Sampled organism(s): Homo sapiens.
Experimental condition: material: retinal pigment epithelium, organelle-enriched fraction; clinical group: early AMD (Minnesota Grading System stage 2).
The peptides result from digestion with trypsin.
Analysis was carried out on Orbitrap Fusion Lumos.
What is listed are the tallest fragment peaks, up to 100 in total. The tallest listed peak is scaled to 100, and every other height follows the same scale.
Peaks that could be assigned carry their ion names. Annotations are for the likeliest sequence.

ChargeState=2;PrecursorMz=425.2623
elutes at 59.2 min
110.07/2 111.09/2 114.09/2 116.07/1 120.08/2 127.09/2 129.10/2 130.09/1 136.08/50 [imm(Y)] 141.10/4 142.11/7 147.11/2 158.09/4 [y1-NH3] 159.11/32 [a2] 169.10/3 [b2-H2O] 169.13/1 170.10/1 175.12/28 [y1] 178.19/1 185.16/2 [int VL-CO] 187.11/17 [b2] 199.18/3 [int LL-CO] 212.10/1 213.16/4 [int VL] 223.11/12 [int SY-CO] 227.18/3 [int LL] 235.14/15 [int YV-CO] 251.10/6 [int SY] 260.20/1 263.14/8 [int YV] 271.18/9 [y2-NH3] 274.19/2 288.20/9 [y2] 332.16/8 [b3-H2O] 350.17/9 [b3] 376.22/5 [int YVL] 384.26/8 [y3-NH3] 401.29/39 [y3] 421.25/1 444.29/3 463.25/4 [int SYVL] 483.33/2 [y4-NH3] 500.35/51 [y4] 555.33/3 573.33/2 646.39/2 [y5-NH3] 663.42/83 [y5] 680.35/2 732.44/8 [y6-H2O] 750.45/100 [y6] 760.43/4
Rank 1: VSYVLLR (very strong)
Modifications: none | Molecular formula: C40H68N10O10 | Explained intensity: 91% | Bonds covered: 6 of 6 | Precursor neutral mass: 848.510 Da | Order not fixed by the main ion series: none